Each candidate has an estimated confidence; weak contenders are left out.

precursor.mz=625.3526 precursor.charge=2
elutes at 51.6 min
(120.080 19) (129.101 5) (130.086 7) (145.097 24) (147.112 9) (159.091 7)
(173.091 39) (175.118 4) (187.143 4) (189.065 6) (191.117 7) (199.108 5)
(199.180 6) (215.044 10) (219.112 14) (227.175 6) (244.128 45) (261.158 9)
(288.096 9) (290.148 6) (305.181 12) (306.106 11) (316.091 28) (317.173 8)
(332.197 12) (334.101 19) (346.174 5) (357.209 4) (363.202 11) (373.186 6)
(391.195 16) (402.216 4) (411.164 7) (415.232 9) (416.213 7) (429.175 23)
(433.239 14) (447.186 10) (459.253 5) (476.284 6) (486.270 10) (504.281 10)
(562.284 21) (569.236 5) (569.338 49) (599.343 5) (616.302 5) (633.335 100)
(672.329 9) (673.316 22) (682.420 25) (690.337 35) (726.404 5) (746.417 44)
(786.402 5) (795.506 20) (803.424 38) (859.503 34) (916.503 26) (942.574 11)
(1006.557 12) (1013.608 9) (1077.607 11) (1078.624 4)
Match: TAAFLLPIM(ox)TR (prob. 99%)
Modifications: oxidation on M9; Chemical formula: C57H96N14O15S; Mass error: +0.5 ppm; Protein: ATP-dependent RNA helicase glh-1 (glh-1, P34689); Precursor neutral mass: 1248.691 Da; Residues whose order the peaks leave open: T1-A2, P7-T10
Identified fragments:
175.118  y1
633.335  y5
317.173  y5++
746.417  y6
859.503  y7
1077.607  y9
173.091  b2
244.128  b3
391.195  b4
504.281  b5
569.338  y5-CH4SO
682.420  y6-CH4SO
795.506  y7-CH4SO
942.574  y8-CH4SO
1013.608  y9-CH4SO
373.186  b4-H2O
486.270  b5-H2O
145.097  a2
363.202  a4
476.284  a5
290.148  int AAF
332.197  int AFL
120.080  F immonium

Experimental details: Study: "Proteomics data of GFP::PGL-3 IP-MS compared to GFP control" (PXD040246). The sample comes from Caenorhabditis elegans. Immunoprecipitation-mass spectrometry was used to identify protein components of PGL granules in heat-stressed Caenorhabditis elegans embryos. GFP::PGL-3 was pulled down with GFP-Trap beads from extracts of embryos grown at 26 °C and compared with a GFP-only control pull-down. Sample details: material: embryos; treatment: heat stress (26 °C); extract: GFP-Trap immunoprecipitation. The peptides result from digestion with trypsin. Instrument used: Orbitrap Exploris 480. Fragmentation used: HCD.